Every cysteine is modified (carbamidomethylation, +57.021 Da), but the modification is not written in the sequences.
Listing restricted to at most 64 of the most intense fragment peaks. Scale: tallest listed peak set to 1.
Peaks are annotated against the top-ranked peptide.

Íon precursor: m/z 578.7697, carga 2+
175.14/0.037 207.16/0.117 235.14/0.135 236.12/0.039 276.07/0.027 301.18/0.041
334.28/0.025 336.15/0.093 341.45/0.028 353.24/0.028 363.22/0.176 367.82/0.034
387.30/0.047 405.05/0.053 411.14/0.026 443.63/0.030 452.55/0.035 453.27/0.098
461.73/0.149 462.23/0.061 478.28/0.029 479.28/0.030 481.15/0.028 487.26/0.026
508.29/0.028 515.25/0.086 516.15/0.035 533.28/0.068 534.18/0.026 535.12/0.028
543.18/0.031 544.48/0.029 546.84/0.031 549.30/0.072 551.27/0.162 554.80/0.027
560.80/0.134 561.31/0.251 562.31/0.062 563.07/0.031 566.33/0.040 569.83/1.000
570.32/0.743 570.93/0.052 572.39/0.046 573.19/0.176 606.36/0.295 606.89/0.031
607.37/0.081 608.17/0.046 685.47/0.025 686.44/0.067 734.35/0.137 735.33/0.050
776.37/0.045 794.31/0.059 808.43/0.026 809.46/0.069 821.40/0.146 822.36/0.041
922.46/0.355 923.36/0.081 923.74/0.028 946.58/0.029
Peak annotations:
- precursor-H2O++, 569.83
- y8, 922.46
- y5, 606.36
- y3, 363.22
- b5, 551.27
- y8++, 461.73
- y7, 821.40
- y6, 734.35
- b2, 235.14
- a2, 207.16
- b3, 336.15
- y8 M+1, 923.36
- y4, 549.30
- b5-H2O, 533.28
- b7, 794.31
- y6 M+1, 735.33
- b7-H2O, 776.37
- y7 M+1, 822.36
- y1, 175.14
Best match: YATSQGWSTR
How sure: very high, 99%
Monoisotopic mass: 1155.5309 Da | Explained intensity: 52% | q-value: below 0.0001 | Order taken from the database: Y1-A2, S8-T9

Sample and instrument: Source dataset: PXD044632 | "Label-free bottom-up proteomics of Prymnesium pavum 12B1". Source organism: Prymnesium parvum. Proteins were digested with trypsin. Tandem mass spectra were obtained on Orbitrap Fusion by means of CID fragmentation. Fragment masses are of low resolution, good to about 0.5 m/z.